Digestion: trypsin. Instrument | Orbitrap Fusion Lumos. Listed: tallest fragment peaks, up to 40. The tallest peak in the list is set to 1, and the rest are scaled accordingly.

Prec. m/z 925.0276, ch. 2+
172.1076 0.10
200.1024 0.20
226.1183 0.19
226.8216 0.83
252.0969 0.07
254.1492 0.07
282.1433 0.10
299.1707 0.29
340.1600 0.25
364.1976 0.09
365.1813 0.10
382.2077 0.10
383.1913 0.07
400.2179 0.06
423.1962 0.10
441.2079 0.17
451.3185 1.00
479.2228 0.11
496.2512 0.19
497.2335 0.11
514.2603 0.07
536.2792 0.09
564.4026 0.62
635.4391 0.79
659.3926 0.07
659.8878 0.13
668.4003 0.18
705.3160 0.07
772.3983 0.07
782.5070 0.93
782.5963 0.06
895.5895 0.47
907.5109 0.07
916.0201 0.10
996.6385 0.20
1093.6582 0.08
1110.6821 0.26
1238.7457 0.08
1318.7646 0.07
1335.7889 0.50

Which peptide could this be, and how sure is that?
#1 QAVTNPQNTLFAIK(+304.21), 99%

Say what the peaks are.
451.3185 -> y1 | 564.4026 -> y2 | 635.4391 -> y3 | 782.5070 -> y4 | 895.5895 -> y5 | 996.6385 -> y6 | 1110.6821 -> y7 | 1238.7457 -> y8 | 1335.7889 -> y9 | 668.4003 -> y9(2+) | 200.1024 -> b2 | 299.1707 -> b3 | 400.2179 -> b4 | 514.2603 -> b5 | 1093.6582 -> y7-17 | 1318.7646 -> y9-17 | 659.3926 -> y9-18(2+) | 659.8878 -> y9-17(2+) | 282.1433 -> b3-17 | 382.2077 -> b4-18 | 383.1913 -> b4-17 | 496.2512 -> b5-18 | 497.2335 -> b5-17 | 172.1076 -> a2 | 916.0201 -> precursor-18(2+) | 226.1183 -> int(PQ) | 340.1600 -> int(NPQ) | 441.2079 -> int(TNPQ)

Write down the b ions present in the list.
b2, b3, b4 and b5.

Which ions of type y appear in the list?
y1, y2, y3, y4, y5, y6, y7, y8 and y9.